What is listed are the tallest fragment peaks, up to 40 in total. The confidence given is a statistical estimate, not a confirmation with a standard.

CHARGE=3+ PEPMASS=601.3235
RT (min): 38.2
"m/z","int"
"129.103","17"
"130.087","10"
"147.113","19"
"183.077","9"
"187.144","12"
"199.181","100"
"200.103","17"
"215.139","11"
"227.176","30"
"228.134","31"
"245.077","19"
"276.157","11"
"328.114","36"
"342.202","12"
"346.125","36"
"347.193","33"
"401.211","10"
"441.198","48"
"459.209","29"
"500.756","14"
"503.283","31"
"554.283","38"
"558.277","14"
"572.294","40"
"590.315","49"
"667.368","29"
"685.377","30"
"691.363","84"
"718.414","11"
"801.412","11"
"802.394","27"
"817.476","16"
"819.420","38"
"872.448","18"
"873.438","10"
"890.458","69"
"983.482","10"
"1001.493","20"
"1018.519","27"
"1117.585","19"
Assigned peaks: a2 199.181; y7 691.363; y9 890.458; y6 590.315; b5 572.294; y8 819.420; b5-H2O 554.283; internal DET-H2O 328.114; internal DET 346.125; y3 347.193; y5 503.283; internal VQ 228.134; b2 227.176; b6 685.377; internal IDET 459.209; b6-H2O 667.368; y10 1018.519; y8-NH3 802.394; y10-NH3 1001.493; internal DE 245.077; y11 1117.585; y1 147.113; y9-H2O 872.448; y1-H2O 129.103; internal QA 200.103; y10-H2O 2+ 500.756; b3 342.202; internal TI-CO 187.144; internal TI 215.139; y2 276.157; y8-H2O 801.412; y1-NH3 130.087; y9-NH3 873.438; y8-H2O 2+ 401.211
Top candidate: LIDETIVQAQTSGVAEK
Assignment confidence: very high, 99%
Chemical formula: C77H132N20O29 | Precursor error: +1.0 ppm | Protein match: Glutamate/aspartate ABC transporter substrate-binding protein (GPY51_11870, A0A6L9JJC4) | Protein's organism: Photorhabdus laumondii | Precursor neutral mass: 1800.949 Da

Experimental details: The sample was prepared from Photorhabdus laumondii. The peptides result from digestion with trypsin. Mass spectrometer: Q Exactive.